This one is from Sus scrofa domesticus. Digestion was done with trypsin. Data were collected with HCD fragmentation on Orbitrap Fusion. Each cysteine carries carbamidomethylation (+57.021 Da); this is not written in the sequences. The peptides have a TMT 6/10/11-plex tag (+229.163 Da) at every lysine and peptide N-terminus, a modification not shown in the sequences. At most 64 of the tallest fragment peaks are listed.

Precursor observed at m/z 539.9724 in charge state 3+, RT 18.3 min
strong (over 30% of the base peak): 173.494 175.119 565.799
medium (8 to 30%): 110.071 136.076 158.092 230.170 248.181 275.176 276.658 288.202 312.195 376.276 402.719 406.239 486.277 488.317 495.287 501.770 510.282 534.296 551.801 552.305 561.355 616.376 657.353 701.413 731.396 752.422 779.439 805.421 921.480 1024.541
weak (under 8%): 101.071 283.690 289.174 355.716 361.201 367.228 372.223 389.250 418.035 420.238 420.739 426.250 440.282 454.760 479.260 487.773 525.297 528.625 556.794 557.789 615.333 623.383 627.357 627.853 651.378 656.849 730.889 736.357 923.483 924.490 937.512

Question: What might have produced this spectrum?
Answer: RAHSGTYQVTLR (99%)

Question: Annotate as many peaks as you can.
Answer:
175.119  y1
288.202  y2
389.250  y3
488.317  y4
616.376  y5
779.439  y6
937.512  y8
1024.541  y9
420.238  b6^2
501.770  b7^2
565.799  b8^2
615.333  b9^2
158.092  y1-17
372.223  y3-17
440.282  b2-17
289.174  b3-17^2
361.201  b5-17^2
556.794  b8-18^2
656.849  b10-18^2
534.296  precursor-17^3
101.071  immonium Q
110.071  immonium H
136.076  immonium Y
230.170  intact tag
420.739  b6^2+i
657.353  b10-18^2+i

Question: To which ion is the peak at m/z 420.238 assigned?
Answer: At m/z 420.238 the ion is b6^2, which denotes the first 6 residues (RAHSGT), charge 2+.